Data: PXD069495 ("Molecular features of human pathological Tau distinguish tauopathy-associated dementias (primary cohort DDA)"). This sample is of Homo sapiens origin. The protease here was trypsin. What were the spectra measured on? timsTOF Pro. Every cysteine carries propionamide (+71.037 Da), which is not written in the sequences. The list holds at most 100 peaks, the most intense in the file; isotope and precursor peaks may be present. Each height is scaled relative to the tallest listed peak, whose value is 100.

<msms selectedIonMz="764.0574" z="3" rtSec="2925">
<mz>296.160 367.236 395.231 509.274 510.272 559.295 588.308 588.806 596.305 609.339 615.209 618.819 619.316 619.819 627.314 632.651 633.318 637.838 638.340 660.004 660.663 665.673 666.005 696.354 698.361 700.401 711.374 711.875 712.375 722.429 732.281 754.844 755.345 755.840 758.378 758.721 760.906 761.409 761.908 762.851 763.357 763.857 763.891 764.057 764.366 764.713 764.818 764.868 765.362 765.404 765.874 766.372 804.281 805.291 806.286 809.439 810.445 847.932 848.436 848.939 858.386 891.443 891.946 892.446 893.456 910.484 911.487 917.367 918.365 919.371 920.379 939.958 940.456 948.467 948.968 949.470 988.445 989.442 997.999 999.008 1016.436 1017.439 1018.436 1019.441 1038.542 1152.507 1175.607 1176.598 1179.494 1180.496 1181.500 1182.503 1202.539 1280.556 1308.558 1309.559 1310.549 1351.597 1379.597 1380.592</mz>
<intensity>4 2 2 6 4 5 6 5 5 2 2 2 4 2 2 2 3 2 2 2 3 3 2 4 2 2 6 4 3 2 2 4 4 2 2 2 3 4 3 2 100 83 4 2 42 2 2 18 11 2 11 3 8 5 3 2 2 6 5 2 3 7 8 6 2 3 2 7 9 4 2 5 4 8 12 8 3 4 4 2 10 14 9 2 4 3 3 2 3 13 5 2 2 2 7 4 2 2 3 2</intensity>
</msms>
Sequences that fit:
- [Glu->pyro-Glu]-EAIVNSCVFVHQTLHQANAR, probability 75%
Observed mass: 2289.150 Da
Assignments: 296.16: b3 | 367.24: a4 | 395.23: b4 | 509.27: b5 | 559.30: y5 | 588.31: y10++ | 588.81: y10++ 13C | 596.31: b6 | 637.84: y11++ | 638.34: y11++ 13C | 665.67: y17+++ | 666.01: y17+++ 13C | 696.35: y6 | 711.37: y12++ | 711.88: y12++ 13C | 712.38: y12++ 13C2 | 758.38: parent-NH3+++ | 760.91: y13++ | 761.41: y13++ 13C | 761.91: y13++ 13C2 | 764.06: parent+++ | 809.44: y7 | 810.45: y7 13C | 847.93: y14++ | 848.44: y14++ 13C | 848.94: y14++ 13C2 | 891.44: y15++ | 891.95: y15++ 13C | 892.45: y15++ 13C2 | 910.48: y8 | 911.49: y8 13C | 939.96: y16-NH3++ | 940.46: y16-NH3++ 13C | 948.47: y16++ | 948.97: y16++ 13C | 949.47: y16++ 13C2 | 998.00: y17++ | 1038.54: y9 | 1175.61: y10